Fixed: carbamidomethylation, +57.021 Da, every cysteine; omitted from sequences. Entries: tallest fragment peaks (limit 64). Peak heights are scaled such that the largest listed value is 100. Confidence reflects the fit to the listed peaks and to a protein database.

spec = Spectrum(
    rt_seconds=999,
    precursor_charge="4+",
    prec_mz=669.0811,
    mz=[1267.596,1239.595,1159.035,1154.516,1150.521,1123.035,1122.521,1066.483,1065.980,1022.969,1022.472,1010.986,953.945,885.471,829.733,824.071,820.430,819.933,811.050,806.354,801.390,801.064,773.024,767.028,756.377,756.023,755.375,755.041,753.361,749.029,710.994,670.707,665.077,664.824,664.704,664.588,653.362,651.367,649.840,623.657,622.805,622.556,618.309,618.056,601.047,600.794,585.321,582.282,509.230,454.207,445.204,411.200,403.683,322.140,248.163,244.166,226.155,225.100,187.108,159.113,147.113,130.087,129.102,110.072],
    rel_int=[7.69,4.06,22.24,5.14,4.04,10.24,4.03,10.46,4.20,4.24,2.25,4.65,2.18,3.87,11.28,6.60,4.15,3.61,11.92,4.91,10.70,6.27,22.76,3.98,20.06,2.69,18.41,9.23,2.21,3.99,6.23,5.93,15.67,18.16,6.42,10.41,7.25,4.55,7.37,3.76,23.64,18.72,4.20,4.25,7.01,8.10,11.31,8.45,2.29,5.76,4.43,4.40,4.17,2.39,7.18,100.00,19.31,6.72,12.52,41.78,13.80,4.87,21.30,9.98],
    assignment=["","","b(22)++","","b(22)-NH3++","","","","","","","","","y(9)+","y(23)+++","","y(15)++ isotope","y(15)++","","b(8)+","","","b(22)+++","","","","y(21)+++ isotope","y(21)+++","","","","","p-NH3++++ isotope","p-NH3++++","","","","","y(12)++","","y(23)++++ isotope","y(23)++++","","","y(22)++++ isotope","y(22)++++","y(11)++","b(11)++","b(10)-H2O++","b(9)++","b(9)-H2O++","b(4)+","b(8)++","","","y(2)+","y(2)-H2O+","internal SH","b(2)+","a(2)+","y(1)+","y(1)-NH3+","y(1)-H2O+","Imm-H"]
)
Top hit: SVSHGSNHTQKPDEQRSEPSAGIPK [0.99]
Mods: none
Molecular formula: C110H177N37O41
Calculated monoisotopic mass: 2672.2903 Da
Bond coverage: 13 of 24
From protein: Protein PRRC2C (PRRC2C, Q9Y520)
Location: 924-948
Precursor neutral mass: 2672.295 Da

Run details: Biological source: Homo sapiens. Sample details: extract: whole proteome; method: triplex SILAC (light/medium/heavy), basic reversed-phase fractionation, Q Exactive; silac mix: light DMSO, medium lenalidomide 1 uM, heavy lenalidomide 10 uM; fraction: 11. Protease used: trypsin. The spectra were recorded with HCD fragmentation.